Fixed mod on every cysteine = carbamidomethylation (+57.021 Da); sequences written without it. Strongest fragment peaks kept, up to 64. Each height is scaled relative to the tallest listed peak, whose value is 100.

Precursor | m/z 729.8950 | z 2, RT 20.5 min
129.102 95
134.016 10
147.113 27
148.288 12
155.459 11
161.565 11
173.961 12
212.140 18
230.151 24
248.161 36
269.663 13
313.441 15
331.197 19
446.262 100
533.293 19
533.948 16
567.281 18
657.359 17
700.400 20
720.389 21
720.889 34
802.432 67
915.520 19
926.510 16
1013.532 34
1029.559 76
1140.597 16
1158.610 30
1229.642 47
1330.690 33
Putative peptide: KTAQ[Deamidated]GGLAPTSPTTK (high)
Mods: deamidation on Q4
Chemical formula: C62H107N17O23
Calculated mass: 1457.7726 Da
Precursor mass error: +2.0 ppm
Explained intensity: 82%
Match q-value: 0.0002
Neutral mass: 1457.775 Da
Order not shown by the fragments: A8-T10, P12-T13
Fragment annotation:
129.102 95 y1-H2O
134.016 10 none
147.113 27 y1
148.288 12 none
155.459 11 none
161.565 11 none
173.961 12 none
212.140 18 b2-H2O
230.151 24 b2
248.161 36 y2
269.663 13 none
313.441 15 none
331.197 19 y3-H2O
446.262 100 y4
533.293 19 y5
533.948 16 none
567.281 18 none
657.359 17 b7
700.400 20 none
720.389 21 none
720.889 34 parent-H2O^2+
802.432 67 y8
915.520 19 y9
926.510 16 b10
1013.532 34 b11
1029.559 76 y11
1140.597 16 y12-H2O
1158.610 30 y12
1229.642 47 y13
1330.690 33 y14

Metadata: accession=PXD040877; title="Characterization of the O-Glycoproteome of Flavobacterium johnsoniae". The biological material was derived from Flavobacterium johnsoniae UW101. The sample: strain: UW101; extract: SDS-PAGE gel bands, trypsin digest. The sample was digested using trypsin. The experiment used Orbitrap Fusion Lumos as its mass spectrometer.